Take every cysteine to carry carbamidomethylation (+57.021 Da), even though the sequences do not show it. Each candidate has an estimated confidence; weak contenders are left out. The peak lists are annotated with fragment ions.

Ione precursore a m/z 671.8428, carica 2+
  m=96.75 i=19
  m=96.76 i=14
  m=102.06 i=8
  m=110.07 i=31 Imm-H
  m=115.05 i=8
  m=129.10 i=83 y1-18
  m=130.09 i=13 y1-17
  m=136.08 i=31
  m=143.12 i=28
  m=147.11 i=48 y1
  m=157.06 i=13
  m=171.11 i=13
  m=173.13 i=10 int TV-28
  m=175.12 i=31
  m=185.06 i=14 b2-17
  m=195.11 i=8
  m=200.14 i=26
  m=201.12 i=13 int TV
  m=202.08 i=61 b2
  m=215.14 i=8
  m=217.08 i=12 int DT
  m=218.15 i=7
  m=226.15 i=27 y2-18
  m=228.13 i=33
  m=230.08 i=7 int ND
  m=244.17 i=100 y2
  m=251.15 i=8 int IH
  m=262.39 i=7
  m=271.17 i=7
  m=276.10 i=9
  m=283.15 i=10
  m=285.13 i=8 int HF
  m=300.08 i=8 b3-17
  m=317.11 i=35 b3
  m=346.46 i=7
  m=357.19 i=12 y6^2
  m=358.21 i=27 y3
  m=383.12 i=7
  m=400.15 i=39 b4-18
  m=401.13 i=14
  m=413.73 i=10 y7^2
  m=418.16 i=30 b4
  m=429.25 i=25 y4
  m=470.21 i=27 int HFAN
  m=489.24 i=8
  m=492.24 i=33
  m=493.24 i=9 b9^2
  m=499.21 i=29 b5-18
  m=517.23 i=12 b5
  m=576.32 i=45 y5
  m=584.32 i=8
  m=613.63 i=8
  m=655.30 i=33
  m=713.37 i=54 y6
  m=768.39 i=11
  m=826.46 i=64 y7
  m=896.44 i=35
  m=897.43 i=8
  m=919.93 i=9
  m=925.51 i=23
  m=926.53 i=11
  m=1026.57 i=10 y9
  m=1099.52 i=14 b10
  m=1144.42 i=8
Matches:
1. SNDTVIHFANPK: 0.99
Modified residues: none
Precursor error: +2.5 ppm
Cleavages seen: 10 of 11
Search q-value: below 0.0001
From protein: Transcription factor BTF3 (TRIADDRAFT_64133, B3S3N5)
Precursor neutral mass: 1341.671 Da
Residues the ladder does not order: S1-N2

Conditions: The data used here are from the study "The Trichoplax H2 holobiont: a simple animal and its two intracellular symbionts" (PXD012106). Sample organism: Trichoplax sp. H2. Sample conditions: material: whole animals. Protein cleavage by trypsin. Data were collected with HCD fragmentation on Q Exactive.